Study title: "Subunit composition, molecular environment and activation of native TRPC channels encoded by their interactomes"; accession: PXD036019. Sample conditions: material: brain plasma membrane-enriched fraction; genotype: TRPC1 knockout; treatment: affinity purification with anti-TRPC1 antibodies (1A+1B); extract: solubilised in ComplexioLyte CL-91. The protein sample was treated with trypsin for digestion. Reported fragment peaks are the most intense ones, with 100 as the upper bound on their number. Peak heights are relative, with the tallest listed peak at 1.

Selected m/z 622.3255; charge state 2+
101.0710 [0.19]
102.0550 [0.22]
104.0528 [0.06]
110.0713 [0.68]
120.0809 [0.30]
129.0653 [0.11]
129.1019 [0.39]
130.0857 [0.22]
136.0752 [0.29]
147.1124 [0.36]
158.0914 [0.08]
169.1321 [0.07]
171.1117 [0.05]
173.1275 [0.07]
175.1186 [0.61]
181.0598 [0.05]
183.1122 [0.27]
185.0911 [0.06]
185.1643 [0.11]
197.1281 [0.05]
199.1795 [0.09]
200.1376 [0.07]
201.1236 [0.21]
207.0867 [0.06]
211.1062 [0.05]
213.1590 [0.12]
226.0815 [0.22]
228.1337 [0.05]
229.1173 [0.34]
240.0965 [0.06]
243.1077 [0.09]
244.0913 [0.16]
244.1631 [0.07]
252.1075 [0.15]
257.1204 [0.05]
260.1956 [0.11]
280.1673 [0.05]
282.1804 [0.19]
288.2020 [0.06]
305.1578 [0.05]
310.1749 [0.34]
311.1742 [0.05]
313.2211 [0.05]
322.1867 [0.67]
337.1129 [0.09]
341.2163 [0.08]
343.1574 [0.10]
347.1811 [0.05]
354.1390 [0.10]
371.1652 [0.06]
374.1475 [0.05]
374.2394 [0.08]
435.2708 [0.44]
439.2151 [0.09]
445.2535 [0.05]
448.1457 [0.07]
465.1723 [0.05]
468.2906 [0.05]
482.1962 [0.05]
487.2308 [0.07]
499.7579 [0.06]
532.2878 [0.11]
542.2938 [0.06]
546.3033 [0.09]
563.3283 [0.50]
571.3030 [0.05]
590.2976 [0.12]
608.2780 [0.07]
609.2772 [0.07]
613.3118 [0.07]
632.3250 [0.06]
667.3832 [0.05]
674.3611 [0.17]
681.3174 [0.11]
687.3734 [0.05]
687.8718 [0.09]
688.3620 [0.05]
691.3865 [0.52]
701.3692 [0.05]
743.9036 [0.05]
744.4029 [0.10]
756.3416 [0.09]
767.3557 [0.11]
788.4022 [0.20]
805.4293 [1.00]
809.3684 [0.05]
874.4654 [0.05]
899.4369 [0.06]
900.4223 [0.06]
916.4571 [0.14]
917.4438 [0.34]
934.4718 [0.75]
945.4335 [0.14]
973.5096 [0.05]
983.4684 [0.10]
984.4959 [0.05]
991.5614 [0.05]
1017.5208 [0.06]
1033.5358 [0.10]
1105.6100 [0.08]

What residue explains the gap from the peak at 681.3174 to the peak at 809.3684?
Taking the difference yields 128.0510, in agreement with glutamine (Q), residue mass 128.0586.

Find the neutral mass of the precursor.
1242.636 Da, i.e. (m/z − 1.00728) × 2.

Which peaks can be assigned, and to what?
175.1186 -> y1, 322.1867 -> y2, 435.2708 -> y3, 563.3283 -> y4, 691.3865 -> y5, 805.4293 -> y6, 934.4718 -> y7, 1033.5358 -> y8, 211.1062 -> b2, 310.1749 -> b3, 439.2151 -> b4, 681.3174 -> b6, 809.3684 -> b7, 158.0914 -> y1-NH3, 305.1578 -> y2-NH3, 546.3033 -> y4-NH3, 674.3611 -> y5-NH3, 788.4022 -> y6-NH3, 916.4571 -> y7-H2O, 917.4438 -> y7-NH3, 183.1122 -> a2, 282.1804 -> a3, 613.3118 -> precursor-H2O²⁺, 201.1236 -> internal-VE-CO, 226.0815 -> internal-EN-H2O, 229.1173 -> internal-VE, 243.1077 -> internal-NQ, 244.0913 -> internal-EN, 257.1204 -> internal-QQ, 343.1574 -> internal-VEN, 371.1652 -> internal-NQQ, 101.0710 -> imm(Q), 102.0550 -> imm(E), 120.0809 -> imm(F), 311.1742 -> b3 13C

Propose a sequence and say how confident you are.
1) (pyro)-QVVENQQLFR (99%)

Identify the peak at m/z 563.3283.
The peak at m/z 563.3283 belongs to y4, i.e. the last 4 residues (QLFR), charge 1+.

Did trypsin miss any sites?
No site was missed.

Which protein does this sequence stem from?
Microtubule cross-linking factor 1 (Mtcl1, Q3UHU5, Mus musculus), residues 1123 to 1132; it is shared, with other genes numbering 2.